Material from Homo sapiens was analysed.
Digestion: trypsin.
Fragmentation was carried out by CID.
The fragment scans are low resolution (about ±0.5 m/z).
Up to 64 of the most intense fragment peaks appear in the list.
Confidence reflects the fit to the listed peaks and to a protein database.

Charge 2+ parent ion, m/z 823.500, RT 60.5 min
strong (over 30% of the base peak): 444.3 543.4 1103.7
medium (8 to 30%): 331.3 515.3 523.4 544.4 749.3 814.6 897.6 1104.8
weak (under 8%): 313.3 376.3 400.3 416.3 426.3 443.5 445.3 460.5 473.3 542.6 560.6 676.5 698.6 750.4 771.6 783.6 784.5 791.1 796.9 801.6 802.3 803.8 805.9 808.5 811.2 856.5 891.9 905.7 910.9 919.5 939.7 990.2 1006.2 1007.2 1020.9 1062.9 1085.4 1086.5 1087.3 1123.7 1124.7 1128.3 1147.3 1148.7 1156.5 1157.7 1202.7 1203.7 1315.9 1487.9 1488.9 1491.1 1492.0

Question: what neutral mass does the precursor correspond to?
A neutral mass of 1644.985 Da follows from (m/z − 1.00728) × 2.

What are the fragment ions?
ion	m/z
y1 +K(+229.16)	376.3
y2 +F	523.4
y4 +PE	749.3
y6 +GL	919.5
y6++	460.5
y8 +PS	1103.7
y9 +V	1202.7
y10 +L	1315.9
b1 +(+229.16)-T	331.3
b2 +L	444.3
b3 +V	543.4
b6 +PSG	784.5
b7 +L	897.6
b9 +PE	1123.7
b2-H2O	426.3
a2	416.3
a3	515.3
parent-H2O++	814.6
b2 13C	445.3
b3 13C	544.4
y4 13C	750.4
y8 13C	1104.8
b9 13C	1124.7
y9 13C	1203.7

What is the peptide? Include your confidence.
(+229.16)-TLVPSGLPEFK(+229.16) [0.99]

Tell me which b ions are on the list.
b1, b2, b3, b6, b7 and b9.